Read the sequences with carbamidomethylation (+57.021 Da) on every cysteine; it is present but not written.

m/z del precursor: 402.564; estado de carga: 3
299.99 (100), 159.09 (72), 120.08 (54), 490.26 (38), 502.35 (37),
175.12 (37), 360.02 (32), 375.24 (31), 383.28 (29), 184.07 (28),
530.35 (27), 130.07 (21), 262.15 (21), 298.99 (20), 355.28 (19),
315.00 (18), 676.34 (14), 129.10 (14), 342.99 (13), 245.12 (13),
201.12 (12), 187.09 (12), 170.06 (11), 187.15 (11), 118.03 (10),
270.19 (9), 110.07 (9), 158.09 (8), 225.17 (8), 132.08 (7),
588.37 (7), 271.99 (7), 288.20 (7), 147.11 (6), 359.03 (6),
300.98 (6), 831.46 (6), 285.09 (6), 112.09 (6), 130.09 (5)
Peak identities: 112.09 [immonium R-NH3], 120.08 [immonium F], 158.09 [y1-NH3], 159.09 [immonium W], 175.12 [y1], 201.12 [IS internal], 245.12 [y2-NH3], 262.15 [y2], 270.19 [b2], 355.28 [a3], 375.24 [y3], 383.28 [b3], 490.26 [y4], 502.35 [a4], 530.35 [b4], 676.34 [y5], 831.46 [b6]
Sequence: RLLFWDISR
Est. probability: 99%
Chemical formula: C57H88N16O13
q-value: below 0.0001
From protein: Histone acetyltransferase type B subunit 2 (hat-2, Q7S7N3)
Residues: 356-364
Order not fixed by the main ion series: R1-L2

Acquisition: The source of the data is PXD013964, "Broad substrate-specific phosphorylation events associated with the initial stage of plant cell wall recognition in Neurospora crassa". The sample was obtained from Neurospora crassa. Sample details: strain: FGSC 2489; genotype: wild type; medium: Vogel's salts, pre-grown on 2% sucrose; treatment: D-xylose; dose: 2 mM; time: 2 minute. Digestion of the proteins employed trypsin. Spectra from Q Exactive.